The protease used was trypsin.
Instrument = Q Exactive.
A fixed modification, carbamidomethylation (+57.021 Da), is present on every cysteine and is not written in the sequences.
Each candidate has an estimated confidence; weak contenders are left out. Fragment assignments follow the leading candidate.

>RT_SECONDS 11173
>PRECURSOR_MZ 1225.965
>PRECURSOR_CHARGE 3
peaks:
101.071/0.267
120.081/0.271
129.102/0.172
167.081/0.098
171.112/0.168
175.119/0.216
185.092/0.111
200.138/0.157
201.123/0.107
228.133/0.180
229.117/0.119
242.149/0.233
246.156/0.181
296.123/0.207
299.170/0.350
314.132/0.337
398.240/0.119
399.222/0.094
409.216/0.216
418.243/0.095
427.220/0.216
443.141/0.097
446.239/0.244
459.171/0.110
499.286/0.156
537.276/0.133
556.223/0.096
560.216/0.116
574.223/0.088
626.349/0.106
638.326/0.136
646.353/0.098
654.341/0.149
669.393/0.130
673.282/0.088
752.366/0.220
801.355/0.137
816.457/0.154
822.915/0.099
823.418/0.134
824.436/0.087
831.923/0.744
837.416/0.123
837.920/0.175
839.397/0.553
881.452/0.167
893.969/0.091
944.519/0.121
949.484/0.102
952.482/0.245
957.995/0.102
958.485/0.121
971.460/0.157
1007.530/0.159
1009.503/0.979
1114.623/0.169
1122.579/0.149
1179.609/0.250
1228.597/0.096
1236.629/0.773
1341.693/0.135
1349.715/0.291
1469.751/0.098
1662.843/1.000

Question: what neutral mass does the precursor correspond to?
Using (m/z − 1.00728) × 3, the mass is 3674.873 Da.

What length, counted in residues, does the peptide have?
35 residues long.

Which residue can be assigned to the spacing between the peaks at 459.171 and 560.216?
The peaks are 101.045 apart, matching threonine (T) with residue mass 101.048.

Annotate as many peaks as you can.
y16 (1662.843), y9 (1009.503), y12 (1236.629), y16++ (831.923), y7 (839.397), internal-LQG (299.170), internal-PSE (314.132), y13 (1349.715), imm(F) (120.081), imm(Q) (101.071), y11 (1179.609), y8 (952.482), internal-FGLQ (446.239), internal-LQ (242.149), y6 (752.366), internal-PSEL (427.220), y1 (175.119), y3 (409.216), internal-PSE-H2O (296.123), y2 (246.156), internal-QV (228.133), b16++ isotope (837.920), internal-GL (171.112), y17++ (881.452), b19++ (1007.530), b9 (971.460), internal-QV-CO (200.138), y10 (1122.579), b7 (801.355), y5 (638.326), b12 (1341.693), y16-NH3++ (823.418), y4 (537.276), b16++ (837.416), internal-GLQV (398.240), b2 (229.117), b5 (560.216), internal-PS (185.092), b4 (459.171), a2 (201.123), b18++ (957.995), b18-NH3++ (949.484), y16-H2O++ (822.915), b14 (1469.751), internal-PS-H2O (167.081), b11 (1228.597), b17++ (893.969)

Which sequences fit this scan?
VEDDTLQGLKELGAFGLQVPSELGGLGLSNTQYAR (prob. 99%)

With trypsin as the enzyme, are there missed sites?
1, located after K10.

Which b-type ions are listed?
b2, b4, b5, b7, b9, b11, b12, b14, b16, b17, b18 and b19.

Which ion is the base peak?
m/z 1662.843: y16, the last 16 residues (PSELGGLGLSNTQYAR), charge 1+.